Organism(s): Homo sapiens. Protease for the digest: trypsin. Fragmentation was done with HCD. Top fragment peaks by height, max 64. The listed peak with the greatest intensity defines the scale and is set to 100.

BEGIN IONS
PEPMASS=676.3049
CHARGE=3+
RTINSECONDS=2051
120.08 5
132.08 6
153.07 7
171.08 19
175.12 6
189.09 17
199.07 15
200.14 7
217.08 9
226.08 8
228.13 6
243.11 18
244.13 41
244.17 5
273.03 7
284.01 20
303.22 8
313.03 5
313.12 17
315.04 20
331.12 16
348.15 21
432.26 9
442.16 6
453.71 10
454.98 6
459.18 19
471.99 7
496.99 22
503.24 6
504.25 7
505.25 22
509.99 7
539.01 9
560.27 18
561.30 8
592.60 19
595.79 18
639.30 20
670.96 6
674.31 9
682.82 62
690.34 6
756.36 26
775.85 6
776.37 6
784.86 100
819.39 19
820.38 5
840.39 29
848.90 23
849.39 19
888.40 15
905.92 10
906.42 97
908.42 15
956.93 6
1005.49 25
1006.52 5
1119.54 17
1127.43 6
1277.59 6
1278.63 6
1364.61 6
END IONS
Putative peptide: N[+0.9840]TNQGFSSANVSEEEERK
Estimated confidence: confident, 98%
Lower-ranked matches: none close
Mods: deamidation on N1 | Molecular formula: C81H127N25O36 | Calculated mass: 2025.8876 Da | Mass error: +2.6 ppm | Bonds covered: 15 of 17 | Neutral mass: 2025.893 Da | Residues the ladder does not order: N1-T2, R17-K18
Annotated peaks: imm F = 120.08 | a2 = 189.09 | b2-H2O = 199.07 | b2 = 217.08 | internal NQ = 243.11 | y2 = 303.22 | b3-H2O = 313.12 | b3 = 331.12 | y3 = 432.26 | b4-NH3 = 442.16 | y7++ = 453.71 | b4 = 459.18 | y8++ = 503.24 | y9++ = 560.27 | y4 = 561.30 | y10++ = 595.79 | y11++ = 639.30 | y12-NH3++ = 674.31 | y12++ = 682.82 | y5 = 690.34 | y13++ = 756.36 | y14-H2O++ = 775.85 | y14++ = 784.86 | y6 = 819.39 | y15-NH3++ = 840.39 | y15++ = 848.90 | y7-H2O = 888.40 | y16++ = 905.92 | y7 = 906.42 | y8 = 1005.49 | y9 = 1119.54 | y11 = 1277.59 | y12 = 1364.61